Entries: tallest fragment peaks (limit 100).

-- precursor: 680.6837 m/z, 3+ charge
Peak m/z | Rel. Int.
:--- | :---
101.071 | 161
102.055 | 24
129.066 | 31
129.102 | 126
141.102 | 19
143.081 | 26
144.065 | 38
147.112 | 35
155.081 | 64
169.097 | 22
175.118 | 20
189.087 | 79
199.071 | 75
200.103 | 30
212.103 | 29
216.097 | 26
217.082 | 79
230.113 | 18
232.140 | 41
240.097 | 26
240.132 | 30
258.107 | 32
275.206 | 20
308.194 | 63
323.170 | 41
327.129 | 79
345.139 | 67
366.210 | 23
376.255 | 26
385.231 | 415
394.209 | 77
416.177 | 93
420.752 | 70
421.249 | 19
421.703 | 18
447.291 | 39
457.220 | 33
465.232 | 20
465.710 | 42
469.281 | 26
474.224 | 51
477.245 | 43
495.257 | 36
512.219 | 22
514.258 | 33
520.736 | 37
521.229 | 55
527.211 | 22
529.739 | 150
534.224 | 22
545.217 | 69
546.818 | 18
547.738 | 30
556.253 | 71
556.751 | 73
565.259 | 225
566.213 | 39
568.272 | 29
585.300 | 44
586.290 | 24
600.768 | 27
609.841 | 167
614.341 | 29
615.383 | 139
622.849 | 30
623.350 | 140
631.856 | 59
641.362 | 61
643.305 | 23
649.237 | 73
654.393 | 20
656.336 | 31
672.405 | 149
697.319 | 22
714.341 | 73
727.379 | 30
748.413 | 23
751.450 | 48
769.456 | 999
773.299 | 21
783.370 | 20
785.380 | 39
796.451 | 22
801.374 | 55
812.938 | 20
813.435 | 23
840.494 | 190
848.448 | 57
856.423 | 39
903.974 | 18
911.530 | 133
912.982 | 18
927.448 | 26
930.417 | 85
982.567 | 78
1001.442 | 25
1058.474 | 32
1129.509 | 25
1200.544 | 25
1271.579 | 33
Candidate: DTQAEKQEQAAAPGPAATKK (0.99)
Molecular formula: C85H142N26O32
Calculated mass: 2039.0283 Da
Mass error: +0.5 ppm
Bonds covered: 16 of 19
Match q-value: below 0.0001
Source protein: Cell cycle exit and neuronal differentiation protein 1 (Cend1, Q9JKC6)
Measured neutral mass: 2039.029 Da
Matched peaks: y8 (769.456), y8++ (385.231), b10++ (565.259), y9 (840.494), Imm-Q (101.071), b9++ (529.739), y7 (672.405), y6 (615.383), y10 (911.530), y1-H2O (129.102), b4 (416.177), b8 (930.417), b2 (217.082), b3-H2O (327.129), a2 (189.087), y11 (982.567), PGPAA internal (394.209), b2-H2O (199.071), b10-NH3++ (556.751), b10-H2O++ (556.253), y9++ (420.752), b5 (545.217), b3 (345.139), PG internal (155.081), y6++ (308.194), y17++ (848.448), b7 (801.374), b9-NH3++ (521.229), y8-H2O (751.450), b8++ (465.710), APGP internal (323.170), y4 (447.291), b9-H2O++ (520.736), PGPAAT internal (495.257), y1 (147.112), KQEQ internal (514.258), b12 (1271.579), QE internal (258.107), b9 (1058.474), AAP internal (240.132), QA internal (200.103), TQ-H2O internal (212.103), AA internal (143.081), y3 (376.255), QE-H2O internal (240.097), b10 (1129.509), b11 (1200.544), Imm-E (102.055), y15++ (748.413), y16++ M+1 (813.435), AP internal (169.097), b5-H2O (527.211), b7-H2O (783.370), y7-H2O (654.393), y2 (275.206), y16++ (812.938), AP-CO internal (141.102), y18-NH3++ (903.974), TQ internal (230.113)

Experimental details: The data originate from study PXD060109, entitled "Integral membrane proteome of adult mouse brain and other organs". Organism of origin: Mus musculus. The sample: genotype: wild type; material: forebrain; extract: integral membrane fraction (carbonate-extracted); time: adult. Protease for the digest: trypsin.